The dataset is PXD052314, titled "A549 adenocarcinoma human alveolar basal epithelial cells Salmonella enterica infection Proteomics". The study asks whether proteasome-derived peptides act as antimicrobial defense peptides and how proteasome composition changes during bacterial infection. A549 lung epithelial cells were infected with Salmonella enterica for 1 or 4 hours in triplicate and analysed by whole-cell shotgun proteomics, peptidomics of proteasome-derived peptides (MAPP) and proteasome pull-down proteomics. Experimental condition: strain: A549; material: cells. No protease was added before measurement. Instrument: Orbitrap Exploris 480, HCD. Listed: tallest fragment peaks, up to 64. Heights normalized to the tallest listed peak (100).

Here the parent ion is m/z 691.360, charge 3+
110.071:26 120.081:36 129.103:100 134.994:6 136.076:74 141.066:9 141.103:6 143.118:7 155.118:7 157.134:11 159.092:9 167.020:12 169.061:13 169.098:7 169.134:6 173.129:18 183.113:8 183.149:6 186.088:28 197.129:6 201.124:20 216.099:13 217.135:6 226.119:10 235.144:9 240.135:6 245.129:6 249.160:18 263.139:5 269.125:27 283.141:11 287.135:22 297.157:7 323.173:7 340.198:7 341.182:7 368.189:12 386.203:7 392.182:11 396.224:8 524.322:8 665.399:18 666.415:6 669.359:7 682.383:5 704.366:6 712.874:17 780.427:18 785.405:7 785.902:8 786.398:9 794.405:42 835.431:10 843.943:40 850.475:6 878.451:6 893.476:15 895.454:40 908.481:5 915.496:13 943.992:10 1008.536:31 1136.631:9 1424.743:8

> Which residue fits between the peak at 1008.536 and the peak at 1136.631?
The gap is 128.095, which matches lysine (K), residue mass 128.095.

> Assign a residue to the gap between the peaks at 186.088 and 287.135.
Difference 101.047, in line with threonine (T) (residue mass 101.048).

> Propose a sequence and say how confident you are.
ANTVVYSSNKIDDTIRYL, very strong, 99%

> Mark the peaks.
[(136.076, "Imm-Y"), (169.061, "b(2)-NH3"), (173.129, "int. TV-CO"), (183.113, "int. TV-H2O"), (186.088, "b(2)"), (201.124, "int. TV"), (216.099, "int. NT"), (235.144, "int. VY-CO"), (263.139, "int. VY"), (269.125, "b(3)-H2O"), (287.135, "b(3)"), (386.203, "b(4)"), (665.399, "y(5)"), (669.359, "y(11)^2"), (704.366, "y(12)-NH3^2"), (712.874, "y(12)^2"), (780.427, "y(6)"), (785.405, "y(13)-H2O^2"), (785.902, "y(13)-H2O^2 M+1"), (786.398, "y(13)-H2O^2 M+2"), (794.405, "y(13)^2"), (835.431, "y(14)-NH3^2"), (843.943, "y(14)^2"), (893.476, "y(15)^2"), (895.454, "y(7)"), (943.992, "y(16)^2"), (1008.536, "y(8)"), (1136.631, "y(9)"), (1424.743, "y(12)")]

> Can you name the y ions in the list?
y5, y6, y7, y8, y9, y11, y12, y13, y14, y15 and y16.

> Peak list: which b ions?
b2, b3 and b4.